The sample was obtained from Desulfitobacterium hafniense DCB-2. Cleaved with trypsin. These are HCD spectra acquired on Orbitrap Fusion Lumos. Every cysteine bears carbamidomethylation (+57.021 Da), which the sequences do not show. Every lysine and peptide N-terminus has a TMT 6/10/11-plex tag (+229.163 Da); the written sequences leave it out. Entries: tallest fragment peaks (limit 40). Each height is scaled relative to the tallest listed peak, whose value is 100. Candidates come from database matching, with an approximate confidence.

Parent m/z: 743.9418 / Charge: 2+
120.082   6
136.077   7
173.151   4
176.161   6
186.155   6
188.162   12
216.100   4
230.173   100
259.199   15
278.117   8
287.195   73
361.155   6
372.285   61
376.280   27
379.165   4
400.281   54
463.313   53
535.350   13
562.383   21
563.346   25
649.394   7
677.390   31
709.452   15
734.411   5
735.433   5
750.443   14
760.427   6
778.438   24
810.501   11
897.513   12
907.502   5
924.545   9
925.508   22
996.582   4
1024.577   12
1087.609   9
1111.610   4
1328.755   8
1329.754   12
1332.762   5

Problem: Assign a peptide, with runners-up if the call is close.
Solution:
- GIYNTFVSK 0.99

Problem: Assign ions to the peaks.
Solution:
120.082	immonium F
136.077	immonium Y
216.100	internal NT
230.173	cleaved tag
259.199	a1
278.117	internal YN
287.195	b1
361.155	internal YNT-H2O
372.285	a2
376.280	y1
379.165	internal YNT
400.281	b2
463.313	y2
535.350	a3
562.383	y3
563.346	b3
649.394	a4
677.390	b4
709.452	y4
735.433	prec-NH3++
750.443	a5
760.427	b5-H2O
778.438	b5
810.501	y5
897.513	a6
907.502	b6-H2O
924.545	y6
925.508	b6
996.582	a7
1024.577	b7
1087.609	y7
1111.610	b8

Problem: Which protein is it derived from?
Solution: Extracellular ligand-binding receptor (Dhaf_4926, B8G0I4), residues 194 to 202.

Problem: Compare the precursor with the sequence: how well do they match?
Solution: Taking 743.9371 as the calculated m/z, the error equals +6.3 ppm.

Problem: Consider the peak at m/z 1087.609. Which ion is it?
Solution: Peak at m/z 1087.609, assigned y7: the last 7 residues (YNTFVSK), charge 1+.